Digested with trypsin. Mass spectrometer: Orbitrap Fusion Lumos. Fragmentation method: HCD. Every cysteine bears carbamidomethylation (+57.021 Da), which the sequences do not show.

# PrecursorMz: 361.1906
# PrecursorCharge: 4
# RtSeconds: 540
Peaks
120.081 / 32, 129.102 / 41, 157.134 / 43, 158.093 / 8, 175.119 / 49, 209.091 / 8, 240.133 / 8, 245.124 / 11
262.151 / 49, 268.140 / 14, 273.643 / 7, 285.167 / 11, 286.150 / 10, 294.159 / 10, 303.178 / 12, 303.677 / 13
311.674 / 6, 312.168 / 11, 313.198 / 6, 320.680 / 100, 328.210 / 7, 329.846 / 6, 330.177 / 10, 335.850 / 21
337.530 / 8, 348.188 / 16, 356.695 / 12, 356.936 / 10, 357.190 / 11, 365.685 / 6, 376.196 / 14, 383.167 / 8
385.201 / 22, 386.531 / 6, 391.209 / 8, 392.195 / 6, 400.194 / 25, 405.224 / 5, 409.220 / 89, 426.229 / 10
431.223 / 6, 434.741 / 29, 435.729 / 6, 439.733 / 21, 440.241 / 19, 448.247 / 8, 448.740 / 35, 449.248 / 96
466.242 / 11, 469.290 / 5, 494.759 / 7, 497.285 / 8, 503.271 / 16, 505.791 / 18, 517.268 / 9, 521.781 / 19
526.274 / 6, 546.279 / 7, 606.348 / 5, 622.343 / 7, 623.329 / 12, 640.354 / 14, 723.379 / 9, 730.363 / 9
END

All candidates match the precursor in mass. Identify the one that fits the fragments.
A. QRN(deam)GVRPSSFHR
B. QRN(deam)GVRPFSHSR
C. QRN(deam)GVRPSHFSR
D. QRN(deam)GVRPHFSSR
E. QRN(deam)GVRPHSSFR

Answer: C
The b and y ions that match come to 13 for A, 11 for B, 16 for C, 11 for D and 12 for E.

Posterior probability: 0.95
Close rivals: Q(deam)RNGVRPSHFSR 0.05
Explained peaks under the best match: [(175.12, "y1+"), (262.15, "y2+"), (409.22, "y3+"), (546.28, "y4+"), (273.64, "y4++"), (730.36, "y6+"), (365.69, "y6++"), (521.78, "y9++"), (348.19, "y9+++"), (386.53, "y10+++"), (285.17, "b2+"), (400.19, "b3+"), (356.70, "b6++"), (405.22, "b7++"), (448.74, "b8++"), (517.27, "b9++"), (158.09, "y1-NH3+"), (245.12, "y2-NH3+"), (391.21, "y3-H2O+"), (392.20, "y3-NH3+"), (268.14, "b2-NH3+"), (383.17, "b3-NH3+"), (439.73, "b8-H2O++"), (356.94, "p-NH3++++"), (313.20, "internal-GVR"), (120.08, "F immonium"), (357.19, "p-NH3++++ 13C")]